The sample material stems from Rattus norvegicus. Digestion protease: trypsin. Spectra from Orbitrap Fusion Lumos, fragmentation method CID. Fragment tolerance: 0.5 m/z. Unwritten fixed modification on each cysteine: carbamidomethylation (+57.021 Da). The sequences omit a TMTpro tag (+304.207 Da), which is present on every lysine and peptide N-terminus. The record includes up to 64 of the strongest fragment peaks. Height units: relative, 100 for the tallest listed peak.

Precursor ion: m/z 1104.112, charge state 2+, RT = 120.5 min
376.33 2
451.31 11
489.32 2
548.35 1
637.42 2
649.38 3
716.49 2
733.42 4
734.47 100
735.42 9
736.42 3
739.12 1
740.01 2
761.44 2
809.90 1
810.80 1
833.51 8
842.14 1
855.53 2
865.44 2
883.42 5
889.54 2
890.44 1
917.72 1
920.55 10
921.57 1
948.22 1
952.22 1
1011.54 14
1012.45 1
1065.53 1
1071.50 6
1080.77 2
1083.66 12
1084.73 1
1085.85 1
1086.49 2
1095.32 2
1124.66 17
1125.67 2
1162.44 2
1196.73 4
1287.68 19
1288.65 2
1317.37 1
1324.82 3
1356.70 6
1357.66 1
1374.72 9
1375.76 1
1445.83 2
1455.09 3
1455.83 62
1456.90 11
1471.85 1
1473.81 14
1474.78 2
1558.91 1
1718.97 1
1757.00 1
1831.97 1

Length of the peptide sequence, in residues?
Number of residues: 13.

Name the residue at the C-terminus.
K = lysine.

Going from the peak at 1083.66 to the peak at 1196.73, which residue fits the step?
Gap: 113.07 | Match: leucine or isoleucine (L/I) | Residue mass: 113.08

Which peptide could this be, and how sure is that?
ALCSFQIYSVPWK
Confidence in the match: 99%

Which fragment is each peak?
- y1, 451.31
- y2, 637.42
- b3, 649.38
- y3, 734.47
- y3 13C, 735.42
- y4, 833.51
- b5, 883.42
- y5, 920.55
- y5 13C, 921.57
- b6, 1011.54
- b6 13C, 1012.45
- y6, 1083.66
- y6 13C, 1084.73
- b7, 1124.66
- b7 13C, 1125.67
- y7, 1196.73
- b8, 1287.68
- b8 13C, 1288.65
- y8, 1324.82
- b9-H2O, 1356.70
- b9, 1374.72
- b9 13C, 1375.76
- b10-H2O, 1455.83
- b10-H2O 13C, 1456.90
- b10, 1473.81
- b10 13C, 1474.78

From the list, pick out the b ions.
b3, b5, b6, b7, b8, b9 and b10.